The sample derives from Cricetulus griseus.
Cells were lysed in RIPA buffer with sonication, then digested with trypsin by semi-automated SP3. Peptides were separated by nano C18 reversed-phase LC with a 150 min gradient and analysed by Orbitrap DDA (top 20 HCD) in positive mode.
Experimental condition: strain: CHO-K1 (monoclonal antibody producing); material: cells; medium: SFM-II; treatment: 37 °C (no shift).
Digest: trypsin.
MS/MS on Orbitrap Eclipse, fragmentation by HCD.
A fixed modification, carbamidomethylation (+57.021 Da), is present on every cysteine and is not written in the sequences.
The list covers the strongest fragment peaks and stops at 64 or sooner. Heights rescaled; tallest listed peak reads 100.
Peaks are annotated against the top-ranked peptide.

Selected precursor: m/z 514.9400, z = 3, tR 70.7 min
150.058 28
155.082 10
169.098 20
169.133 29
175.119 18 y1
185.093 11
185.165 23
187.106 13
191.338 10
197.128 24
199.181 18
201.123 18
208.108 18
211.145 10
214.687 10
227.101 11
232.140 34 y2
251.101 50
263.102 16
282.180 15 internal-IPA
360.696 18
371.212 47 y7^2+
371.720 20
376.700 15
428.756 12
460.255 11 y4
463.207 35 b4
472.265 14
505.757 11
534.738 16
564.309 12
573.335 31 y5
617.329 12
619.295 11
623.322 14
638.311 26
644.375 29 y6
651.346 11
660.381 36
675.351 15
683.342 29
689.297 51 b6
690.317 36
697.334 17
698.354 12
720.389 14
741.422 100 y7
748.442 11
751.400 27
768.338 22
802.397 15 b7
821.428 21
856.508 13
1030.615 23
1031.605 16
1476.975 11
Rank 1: HNPNPEIPALLDGR
Match confidence: secure
Chemical formula: C67H107N21O21; Precursor mass error: +2.0 ppm; Bond coverage: 8 of 13; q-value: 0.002; Neutral mass: 1541.798 Da; Cleavage: one end was not made by the enzyme